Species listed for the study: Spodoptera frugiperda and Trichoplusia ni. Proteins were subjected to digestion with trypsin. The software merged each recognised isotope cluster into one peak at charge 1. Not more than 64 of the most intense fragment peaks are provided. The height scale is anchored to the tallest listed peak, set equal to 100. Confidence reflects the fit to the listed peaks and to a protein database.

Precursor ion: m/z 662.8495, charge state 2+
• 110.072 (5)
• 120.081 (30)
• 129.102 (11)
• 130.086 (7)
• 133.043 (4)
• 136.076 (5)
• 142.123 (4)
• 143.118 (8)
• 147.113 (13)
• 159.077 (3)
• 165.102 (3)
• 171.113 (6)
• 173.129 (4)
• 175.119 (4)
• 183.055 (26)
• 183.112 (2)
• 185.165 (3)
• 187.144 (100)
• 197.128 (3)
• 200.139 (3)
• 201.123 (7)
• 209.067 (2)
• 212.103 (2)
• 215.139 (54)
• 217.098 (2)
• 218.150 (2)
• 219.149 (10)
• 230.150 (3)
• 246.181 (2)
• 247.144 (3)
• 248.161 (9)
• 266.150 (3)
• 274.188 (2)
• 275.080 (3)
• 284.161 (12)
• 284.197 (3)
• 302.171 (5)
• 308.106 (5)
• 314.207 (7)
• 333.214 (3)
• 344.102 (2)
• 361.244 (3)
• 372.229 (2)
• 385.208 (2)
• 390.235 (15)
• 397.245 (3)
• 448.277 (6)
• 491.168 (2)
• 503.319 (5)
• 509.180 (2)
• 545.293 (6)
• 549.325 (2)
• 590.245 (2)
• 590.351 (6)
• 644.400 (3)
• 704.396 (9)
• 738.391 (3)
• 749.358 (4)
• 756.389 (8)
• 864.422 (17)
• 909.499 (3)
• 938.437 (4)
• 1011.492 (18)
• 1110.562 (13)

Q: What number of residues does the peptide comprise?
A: It has 12 residues.

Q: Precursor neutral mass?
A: Computed: 1323.684 Da. Method: (m/z − 1.00728) × 2.

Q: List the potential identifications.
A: TIVFC(cam)NSIGSVK, probability 0.99

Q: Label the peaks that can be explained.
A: 187.144 a2; 215.139 b2; 120.081 imm. F; 1011.492 y9; 864.422 y8; 390.235 y4; 147.113 y1; 1110.562 y10; 129.102 y1-H2O; 219.149 int(VF-CO); 704.396 y7; 143.118 int(IG-CO); 201.123 int(SI); 314.207 b3; 130.086 y1-NH3; 171.113 int(IG); 590.351 y6; 503.319 y5; 308.106 int(FC(cam)); 133.043 imm. C(cam); 173.129 int(SI-CO); 197.128 b2-H2O; 333.214 y3; 275.080 int(C(cam)N); 247.144 int(VF); 246.181 y2; 183.112 int(SI-H2O); 509.180 int(FC(cam)NS)

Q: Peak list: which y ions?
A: y1, y2, y3, y4, y5, y6, y7, y8, y9 and y10.

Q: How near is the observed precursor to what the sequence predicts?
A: The calculated m/z comes out at 662.8501, for an error of -0.9 ppm.